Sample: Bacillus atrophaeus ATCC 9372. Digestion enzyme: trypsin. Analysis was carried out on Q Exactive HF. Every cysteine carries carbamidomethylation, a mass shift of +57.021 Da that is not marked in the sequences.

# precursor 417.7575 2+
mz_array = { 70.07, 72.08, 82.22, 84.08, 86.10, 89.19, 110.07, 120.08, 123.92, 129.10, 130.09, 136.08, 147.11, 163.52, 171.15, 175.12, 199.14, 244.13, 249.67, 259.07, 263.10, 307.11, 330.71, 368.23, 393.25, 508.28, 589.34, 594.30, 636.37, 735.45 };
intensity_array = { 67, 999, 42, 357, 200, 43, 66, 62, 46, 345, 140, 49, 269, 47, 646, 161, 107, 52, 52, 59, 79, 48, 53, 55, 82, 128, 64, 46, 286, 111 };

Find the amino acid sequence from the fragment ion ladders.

The neutral mass of the precursor (m/z 417.7575, 2+) is 833.500 Da.

We read the y series from the C-terminus, starting from water plus a proton (19.018):
y1 147.11: +128.09 = K
y3 393.25: +246.14 = a gap consistent with F + V
y4 508.28: +115.03 = D
y5 636.37: +128.09 = K
y6 735.45: +99.08 = V
MH+ minus the last y ion: 99.06 = V

b ions in order from the N-terminus, measured from a proton (1.007):
b2 199.14: +198.13 = maybe V + V
b ion 589.34: +390.20 = an open gap
Whole peptide (MH+, less water) minus the last b ion: 227.16 = a gap consistent with A + R, or K + V

From b 589.34, y 393.25 and the neutral mass: 147.08 = F
From b 589.34, y 147.11 and the neutral mass: 99.06 = V

It matches VVKDFVK, which is 833.501 Da by calculation.

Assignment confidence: 99%
Fragment assignments: V immonium at 72.08 | K-17 immonium at 84.08 | F immonium at 120.08 | y1-18 at 129.10 | y1-17 at 130.09 | y1 at 147.11 | a2 at 171.15 | b2 at 199.14 | KD internal at 244.13 | DF internal at 263.10 | y6^2 at 368.23 | y3 at 393.25 | y4 at 508.28 | b5 at 589.34 | y5 at 636.37 | y6 at 735.45